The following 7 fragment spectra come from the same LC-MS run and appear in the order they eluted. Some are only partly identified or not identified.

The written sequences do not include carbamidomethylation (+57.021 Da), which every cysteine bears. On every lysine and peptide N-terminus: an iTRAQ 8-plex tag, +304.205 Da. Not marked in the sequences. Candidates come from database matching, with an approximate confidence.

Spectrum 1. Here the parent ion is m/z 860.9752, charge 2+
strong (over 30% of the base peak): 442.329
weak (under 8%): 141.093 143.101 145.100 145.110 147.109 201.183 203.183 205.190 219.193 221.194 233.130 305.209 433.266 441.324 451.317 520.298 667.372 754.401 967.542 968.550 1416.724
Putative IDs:
1. QSFSPYQQK: 0.80
Precursor neutral mass: 1719.936 Da
Peak annotations: 305.209: cleaved tag, 433.266: b1, 451.317: y1, 520.298: b2, 667.372: b3, 754.401: b4, 967.542: y5, 968.550: y5 M+1

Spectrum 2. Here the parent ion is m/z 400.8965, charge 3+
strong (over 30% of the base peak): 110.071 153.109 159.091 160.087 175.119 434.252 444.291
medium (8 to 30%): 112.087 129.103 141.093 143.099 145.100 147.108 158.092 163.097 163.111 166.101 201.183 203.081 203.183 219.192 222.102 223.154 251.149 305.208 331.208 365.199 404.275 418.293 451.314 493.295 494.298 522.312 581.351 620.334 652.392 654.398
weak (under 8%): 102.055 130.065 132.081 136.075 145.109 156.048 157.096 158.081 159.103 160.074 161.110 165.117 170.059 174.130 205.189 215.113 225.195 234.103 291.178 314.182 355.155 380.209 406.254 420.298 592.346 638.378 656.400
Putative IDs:
1. EWHLGVR: 0.75
Precursor neutral mass: 1199.668 Da
Peak annotations: 102.055: Imm-E, 110.071: Imm-H, 112.087: Imm-R-NH3, 129.103: internal GV-CO, 157.096: internal GV, 158.092: y1-NH3, 159.091: Imm-W, 175.119: y1, 223.154: internal HL-CO, 251.149: internal HL, 291.178: y5²⁺, 314.182: y3-NH3, 331.208: y3, 434.252: b1, 444.291: y4, 581.351: y5, 620.334: b2

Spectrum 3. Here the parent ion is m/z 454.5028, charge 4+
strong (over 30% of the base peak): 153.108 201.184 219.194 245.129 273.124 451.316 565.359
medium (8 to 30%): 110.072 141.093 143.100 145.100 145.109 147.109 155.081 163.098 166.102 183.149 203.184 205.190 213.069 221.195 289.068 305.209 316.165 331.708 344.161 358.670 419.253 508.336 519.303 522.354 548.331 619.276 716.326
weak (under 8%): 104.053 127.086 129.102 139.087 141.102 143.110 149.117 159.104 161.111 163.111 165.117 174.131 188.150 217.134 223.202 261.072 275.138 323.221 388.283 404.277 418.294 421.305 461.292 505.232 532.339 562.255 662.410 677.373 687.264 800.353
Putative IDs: unassigned
Precursor neutral mass: 1813.982 Da

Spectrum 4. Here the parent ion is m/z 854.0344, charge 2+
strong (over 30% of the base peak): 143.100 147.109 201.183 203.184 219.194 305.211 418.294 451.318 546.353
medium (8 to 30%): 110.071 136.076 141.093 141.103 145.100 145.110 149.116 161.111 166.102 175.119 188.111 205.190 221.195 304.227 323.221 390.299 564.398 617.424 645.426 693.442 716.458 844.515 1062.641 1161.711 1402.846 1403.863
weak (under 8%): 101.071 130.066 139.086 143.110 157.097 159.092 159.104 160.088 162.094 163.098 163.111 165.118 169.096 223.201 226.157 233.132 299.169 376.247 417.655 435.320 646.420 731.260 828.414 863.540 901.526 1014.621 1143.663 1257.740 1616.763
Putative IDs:
1. LQVAQGLELK: 0.99
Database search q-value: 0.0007 | Precursor neutral mass: 1706.054 Da
Peak annotations: 101.071: Imm-Q, 299.169: internal QVA, 305.211: cleaved tag, 390.299: a1, 418.294: b1, 451.318: y1, 546.353: b2, 564.398: y2, 617.424: a3, 645.426: b3, 693.442: y3, 716.458: b4, 844.515: b5, 863.540: y5, 1014.621: b7, 1062.641: y7, 1143.663: b8, 1161.711: y8

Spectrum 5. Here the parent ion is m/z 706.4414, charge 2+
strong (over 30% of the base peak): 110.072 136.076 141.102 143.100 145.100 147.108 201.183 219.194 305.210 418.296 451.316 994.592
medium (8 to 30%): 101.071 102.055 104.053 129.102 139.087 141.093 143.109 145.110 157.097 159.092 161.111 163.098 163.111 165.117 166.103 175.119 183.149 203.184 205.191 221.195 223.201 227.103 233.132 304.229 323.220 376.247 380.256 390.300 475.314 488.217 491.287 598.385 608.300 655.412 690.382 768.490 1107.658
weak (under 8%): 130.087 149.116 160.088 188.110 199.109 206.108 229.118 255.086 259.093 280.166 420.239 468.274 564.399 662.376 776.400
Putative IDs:
1. LPEIGFK: 0.70
Precursor neutral mass: 1410.868 Da
Peak annotations: 102.055: Imm-E, 305.210: cleaved tag, 390.300: a1, 418.296: b1, 451.316: y1, 598.385: y2, 655.412: y3, 768.490: y4, 994.592: y6

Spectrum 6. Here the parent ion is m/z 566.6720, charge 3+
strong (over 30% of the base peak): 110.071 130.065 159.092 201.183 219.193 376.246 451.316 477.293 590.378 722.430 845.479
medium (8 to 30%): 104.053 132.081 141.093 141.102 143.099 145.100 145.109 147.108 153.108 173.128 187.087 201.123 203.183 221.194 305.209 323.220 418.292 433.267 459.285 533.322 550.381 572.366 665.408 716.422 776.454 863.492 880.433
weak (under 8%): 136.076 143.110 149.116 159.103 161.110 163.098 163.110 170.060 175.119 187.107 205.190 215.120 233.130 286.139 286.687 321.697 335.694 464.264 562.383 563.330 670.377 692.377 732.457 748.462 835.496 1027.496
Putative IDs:
1. ATLWSIGDVK: 0.99
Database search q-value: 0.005 | Precursor neutral mass: 1696.994 Da
Peak annotations: 159.092: Imm-W, 173.128: internal SI-CO, 201.123: internal SI, 286.139: internal IGD, 305.209: cleaved tag, 376.246: b1, 451.316: y1, 459.285: b2-H2O, 477.293: b2, 550.381: y2, 562.383: a3, 572.366: b3-H2O, 590.378: b3, 665.408: y3, 722.430: y4, 748.462: a4, 776.454: b4, 835.496: a5, 845.479: b5-H2O, 863.492: b5

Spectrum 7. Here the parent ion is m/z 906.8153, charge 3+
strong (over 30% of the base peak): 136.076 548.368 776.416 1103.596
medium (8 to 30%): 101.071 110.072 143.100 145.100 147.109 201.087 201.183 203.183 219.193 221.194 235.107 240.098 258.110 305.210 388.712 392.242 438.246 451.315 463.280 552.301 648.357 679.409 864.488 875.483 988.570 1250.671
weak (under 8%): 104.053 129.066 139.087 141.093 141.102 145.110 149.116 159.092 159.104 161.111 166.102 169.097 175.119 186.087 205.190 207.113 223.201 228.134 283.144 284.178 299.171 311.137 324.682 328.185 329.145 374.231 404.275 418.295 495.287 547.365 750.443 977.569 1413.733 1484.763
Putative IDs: no peptide assigned
Precursor neutral mass: 2717.424 Da

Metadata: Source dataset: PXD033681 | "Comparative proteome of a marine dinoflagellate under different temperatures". The sample under study is from Prorocentrum donghaiense. Sample conditions: material: cells; medium: K medium in filtered seawater (30 psu); itraq mix: 19, 22, 25 and 28 °C, two biological replicates each. Protein digestion was performed with trypsin. MS instrument: Q Exactive | fragmentation: HCD.